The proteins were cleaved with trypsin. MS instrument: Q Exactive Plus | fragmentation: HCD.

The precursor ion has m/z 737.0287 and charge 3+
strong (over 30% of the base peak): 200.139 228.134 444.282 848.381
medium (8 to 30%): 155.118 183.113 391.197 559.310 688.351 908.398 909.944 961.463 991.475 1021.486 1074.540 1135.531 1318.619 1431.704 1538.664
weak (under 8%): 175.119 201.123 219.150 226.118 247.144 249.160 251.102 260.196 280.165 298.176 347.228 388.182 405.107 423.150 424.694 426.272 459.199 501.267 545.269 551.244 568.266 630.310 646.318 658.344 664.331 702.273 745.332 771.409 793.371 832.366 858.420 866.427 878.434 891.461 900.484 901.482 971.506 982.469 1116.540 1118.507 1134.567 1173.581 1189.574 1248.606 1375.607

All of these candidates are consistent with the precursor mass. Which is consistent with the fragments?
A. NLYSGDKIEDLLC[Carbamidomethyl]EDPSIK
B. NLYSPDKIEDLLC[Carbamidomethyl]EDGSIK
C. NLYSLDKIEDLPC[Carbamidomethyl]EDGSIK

Pick A, NLYSGDKIEDLLC[Carbamidomethyl]EDPSIK.

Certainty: 99%
Peak labels:
ion	m/z
y2	260.196
y3	347.228
y4	444.282
y5	559.310
y6	688.351
y7	848.381
y7^2	424.694
y8	961.463
y9	1074.540
y10	1189.574
y11	1318.619
y12	1431.704
y15^2	866.427
y16^2	909.944
y17^2	991.475
b2	228.134
b3	391.197
b8	891.461
b10	1135.531
b10^2	568.266
b11	1248.606
y4-H2O	426.272
y17-H2O^2	982.469
b10-NH3	1118.507
a2	200.139
internal-SI-H2O	183.113
internal-SI	201.123
internal-YS	251.102
internal-PSI-H2O	280.165
internal-PSI	298.176
internal-SGDK	388.182
internal-C[Carbamidomethyl]ED	405.107
internal-YSGD	423.150